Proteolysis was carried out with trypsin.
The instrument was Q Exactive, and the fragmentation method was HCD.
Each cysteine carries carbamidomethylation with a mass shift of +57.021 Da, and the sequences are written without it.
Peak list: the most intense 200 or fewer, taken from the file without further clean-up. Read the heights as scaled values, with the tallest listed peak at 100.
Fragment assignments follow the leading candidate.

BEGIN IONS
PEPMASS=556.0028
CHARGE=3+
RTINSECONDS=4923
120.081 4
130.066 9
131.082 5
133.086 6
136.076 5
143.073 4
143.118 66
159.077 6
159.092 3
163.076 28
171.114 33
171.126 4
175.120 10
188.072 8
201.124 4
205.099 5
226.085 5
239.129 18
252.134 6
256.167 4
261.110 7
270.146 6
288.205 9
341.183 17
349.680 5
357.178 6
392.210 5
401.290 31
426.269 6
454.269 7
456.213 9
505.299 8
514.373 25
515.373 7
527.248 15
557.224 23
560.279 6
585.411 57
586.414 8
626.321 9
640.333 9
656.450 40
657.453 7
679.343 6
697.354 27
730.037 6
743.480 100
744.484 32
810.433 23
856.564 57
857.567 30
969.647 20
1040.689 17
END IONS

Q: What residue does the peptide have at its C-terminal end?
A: Arginine, symbol R.

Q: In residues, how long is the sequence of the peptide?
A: The peptide has 17 residues.

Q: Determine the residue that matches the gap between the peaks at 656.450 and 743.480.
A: The separation is 87.030, consistent with serine (S) at residue mass 87.032.

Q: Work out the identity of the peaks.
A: {"175.120": "y1 +R", "288.205": "y2 +L", "401.290": "y3 +L", "514.373": "y4 +L", "585.411": "y5 +A", "656.450": "y6 +A", "743.480": "y7 +S", "856.564": "y8 +L", "969.647": "y9 +I", "1040.689": "y10 +A", "171.114": "b2 +GI", "357.178": "b4 +AD", "626.321": "b7 +PTA", "697.354": "b8 +A", "810.433": "b9 +I", "679.343": "b8-H2O", "143.118": "a2", "131.082": "SA-CO internal", "159.077": "SA internal", "201.124": "LS internal", "252.134": "PTA-H2O internal", "256.167": "AAI internal", "270.146": "PTA internal", "341.183": "PTAA internal", "454.269": "PTAAI internal", "515.373": "y4 13C", "586.414": "y5 13C", "657.453": "y6 13C", "744.484": "y7 13C", "857.567": "y8 13C"}

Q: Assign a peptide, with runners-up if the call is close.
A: GIADPTAAILSAALLLR, high

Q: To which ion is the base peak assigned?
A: m/z 743.480 is y7: the last 7 residues (SAALLLR), charge 1+.

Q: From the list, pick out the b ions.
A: b2, b4, b7, b8 and b9.

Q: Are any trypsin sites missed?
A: No missed cleavages.